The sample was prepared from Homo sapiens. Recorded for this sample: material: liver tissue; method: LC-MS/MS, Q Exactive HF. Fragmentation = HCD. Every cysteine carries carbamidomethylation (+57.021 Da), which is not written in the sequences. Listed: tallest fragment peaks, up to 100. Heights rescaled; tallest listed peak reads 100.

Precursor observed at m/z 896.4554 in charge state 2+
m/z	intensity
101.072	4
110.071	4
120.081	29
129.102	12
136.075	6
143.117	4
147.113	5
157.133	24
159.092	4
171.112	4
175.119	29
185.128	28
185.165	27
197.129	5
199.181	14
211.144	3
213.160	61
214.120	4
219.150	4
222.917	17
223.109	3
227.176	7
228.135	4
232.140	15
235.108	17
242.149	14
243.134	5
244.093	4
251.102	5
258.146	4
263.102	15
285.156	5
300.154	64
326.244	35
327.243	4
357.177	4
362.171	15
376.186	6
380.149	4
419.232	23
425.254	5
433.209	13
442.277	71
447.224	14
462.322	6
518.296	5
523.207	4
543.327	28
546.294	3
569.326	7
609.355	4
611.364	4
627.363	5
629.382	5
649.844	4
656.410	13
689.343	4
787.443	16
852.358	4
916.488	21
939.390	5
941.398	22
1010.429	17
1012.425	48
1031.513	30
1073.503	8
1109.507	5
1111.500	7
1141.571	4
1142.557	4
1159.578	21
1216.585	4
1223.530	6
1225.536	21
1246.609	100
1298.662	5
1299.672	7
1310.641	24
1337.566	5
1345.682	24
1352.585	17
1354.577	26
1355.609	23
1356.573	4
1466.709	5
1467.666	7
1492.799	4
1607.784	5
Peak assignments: y11+ at 1246.609, y4+ at 442.277, b3+ at 300.154, y9+ at 1031.513, imm(F) at 120.081, y1+ at 175.119, y5+ at 543.327, b2+ at 185.128, a2+ at 157.133, y12+ at 1345.682, a4+ at 419.232, y10+ at 1159.578, y8+ at 916.488, internal DF-CO at 235.108, y7+ at 787.443, y2+ at 232.140, internal DF at 263.102, internal DFV at 362.171, b4+ at 447.224, y6+ at 656.410, internal LDF at 376.186, y4-NH3+ at 425.254, a5+ at 518.296, y14+ at 1607.784, imm(Q) at 101.072, y10-NH3+ at 1142.557, internal LG at 171.112, y10-H2O+ at 1141.571, internal QD at 244.093, internal LG-CO at 143.117, b5+ at 546.294, internal PL at 211.144
Peptide call: ALDFVSQDEMLTPLGR (prob. 99%)
Modified residues: none | Calculated mass: 1790.8873 Da | Bond coverage: 13 of 15 | Taxon: Homo sapiens